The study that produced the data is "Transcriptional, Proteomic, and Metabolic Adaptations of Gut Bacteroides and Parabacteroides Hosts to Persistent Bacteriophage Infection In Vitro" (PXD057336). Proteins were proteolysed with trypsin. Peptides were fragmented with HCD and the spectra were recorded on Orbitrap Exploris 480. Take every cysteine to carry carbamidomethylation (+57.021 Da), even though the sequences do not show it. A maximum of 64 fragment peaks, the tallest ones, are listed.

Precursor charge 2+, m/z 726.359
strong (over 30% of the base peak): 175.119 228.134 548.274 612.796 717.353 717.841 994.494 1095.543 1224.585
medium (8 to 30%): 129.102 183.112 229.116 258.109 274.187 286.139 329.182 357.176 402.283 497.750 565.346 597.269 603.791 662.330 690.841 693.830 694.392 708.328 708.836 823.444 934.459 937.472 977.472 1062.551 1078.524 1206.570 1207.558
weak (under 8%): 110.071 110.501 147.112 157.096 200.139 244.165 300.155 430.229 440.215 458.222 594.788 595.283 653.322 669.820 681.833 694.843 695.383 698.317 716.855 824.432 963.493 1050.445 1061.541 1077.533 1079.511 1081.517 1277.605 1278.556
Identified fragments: y1 175.119, y2 274.187, y3 402.283, y4 565.346, y5 694.392, y7 937.472, y8 994.494, y8²⁺ 497.750, y9 1095.543, y9²⁺ 548.274, y10 1224.585, y10²⁺ 612.796, y11²⁺ 662.330, y12²⁺ 690.841, b3 228.134, b4 357.176, b5 458.222, b10 1050.445, b12 1277.605, y8-NH3 977.472, y9-H2O 1077.533, y9-NH3 1078.524, y10-H2O 1206.570, y10-NH3 1207.558, y10-H2O²⁺ 603.791, y11-H2O²⁺ 653.322, y12-H2O²⁺ 681.833, b5-H2O 440.215, a3 200.139, a4 329.182, a5 430.229, p-H2O²⁺ 717.353, p-NH3²⁺ 717.841, internal GV-CO 129.102, internal GV 157.096, internal VE 229.116, internal GVE 286.139
Match: AGVETGNEEYKVR (99%)
PTMs: none
Calculated monoisotopic mass: 1450.7052 Da
Cleavages seen: 11 of 12
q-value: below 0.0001
Order taken from the database: N7-E8